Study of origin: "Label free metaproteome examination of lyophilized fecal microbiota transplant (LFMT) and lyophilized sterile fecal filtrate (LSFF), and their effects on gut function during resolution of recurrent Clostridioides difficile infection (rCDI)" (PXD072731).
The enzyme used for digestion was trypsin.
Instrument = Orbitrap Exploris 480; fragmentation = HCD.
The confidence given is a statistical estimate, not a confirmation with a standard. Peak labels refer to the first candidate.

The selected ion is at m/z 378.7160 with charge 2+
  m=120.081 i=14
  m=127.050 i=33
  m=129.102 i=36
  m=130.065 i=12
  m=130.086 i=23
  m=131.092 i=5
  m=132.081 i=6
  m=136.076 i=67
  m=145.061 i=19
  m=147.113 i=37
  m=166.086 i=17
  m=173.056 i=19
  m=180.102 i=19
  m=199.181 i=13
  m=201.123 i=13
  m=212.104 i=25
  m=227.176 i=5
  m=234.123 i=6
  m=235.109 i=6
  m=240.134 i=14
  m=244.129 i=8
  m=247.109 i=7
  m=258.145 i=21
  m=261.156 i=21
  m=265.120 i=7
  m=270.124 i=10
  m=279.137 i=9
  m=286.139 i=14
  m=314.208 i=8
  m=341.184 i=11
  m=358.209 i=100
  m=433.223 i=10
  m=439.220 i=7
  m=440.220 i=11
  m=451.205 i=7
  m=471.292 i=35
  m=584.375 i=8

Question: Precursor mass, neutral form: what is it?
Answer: With 1.00728 as the proton mass, (m/z − 1.00728) × 2 = 755.417 Da.

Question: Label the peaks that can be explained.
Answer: 129.102 = y1-H2O | 130.086 = y1-NH3 | 131.092 = y1-NH3 isotope | 145.061 = a2 | 147.113 = y1 | 173.056 = b2 | 199.181 = int(IL-CO) | 212.104 = int(PN) | 227.176 = int(IL) | 244.129 = y2-NH3 | 258.145 = a3 | 261.156 = y2 | 286.139 = b3 | 341.184 = y3-NH3 | 358.209 = y3 | 471.292 = y4 | 584.375 = y5

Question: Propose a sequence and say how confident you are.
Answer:
1. GDILPNK (very high)